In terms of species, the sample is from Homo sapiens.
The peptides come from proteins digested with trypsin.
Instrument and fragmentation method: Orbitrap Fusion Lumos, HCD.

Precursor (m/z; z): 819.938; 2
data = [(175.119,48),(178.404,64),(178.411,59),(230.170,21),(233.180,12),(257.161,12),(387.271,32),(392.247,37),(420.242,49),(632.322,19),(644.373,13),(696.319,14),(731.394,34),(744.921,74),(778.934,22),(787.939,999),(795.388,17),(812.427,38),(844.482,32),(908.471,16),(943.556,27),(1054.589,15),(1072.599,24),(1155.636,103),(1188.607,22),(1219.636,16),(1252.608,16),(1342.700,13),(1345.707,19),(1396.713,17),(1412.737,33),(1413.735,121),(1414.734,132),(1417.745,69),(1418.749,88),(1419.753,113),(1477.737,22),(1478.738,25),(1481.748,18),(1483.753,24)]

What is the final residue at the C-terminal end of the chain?
That is arginine (R).

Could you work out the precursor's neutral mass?
From (m/z − 1.00728) × 2 we get 1637.861 Da.

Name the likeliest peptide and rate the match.
[TMTpro]-DM[Oxidation]EVLSQEIVR
Chance of being right: 0.99

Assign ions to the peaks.
| m/z | ion |
|---|---|
| 175.119 | y1 |
| 387.271 | y3 |
| 644.373 | y5 |
| 844.482 | y7 |
| 943.556 | y8 |
| 1072.599 | y9 |
| 1219.636 | y10 |
| 420.242 | b1 |
| 696.319 | b3 |
| 795.388 | b4 |
| 908.471 | b5 |
| 1252.608 | b8 |
| 257.161 | y2-NH3 |
| 1054.589 | y9-H2O |
| 1155.636 | y10-CH4SO |
| 632.322 | b3-CH4SO |
| 731.394 | b4-CH4SO |
| 1188.607 | b8-CH4SO |
| 392.247 | a1 |
| 787.939 | precursor-CH4SO++ |

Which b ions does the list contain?
b1, b3, b4, b5 and b8.

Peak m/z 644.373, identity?
The identity of the m/z 644.373 peak is y5: the last 5 residues (QEIVR), charge 1+.

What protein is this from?
GRIP1-associated protein 1 (GRIPAP1, Q4V328), residues 812 to 822.

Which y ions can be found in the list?
y1, y3, y5, y7, y8, y9 and y10.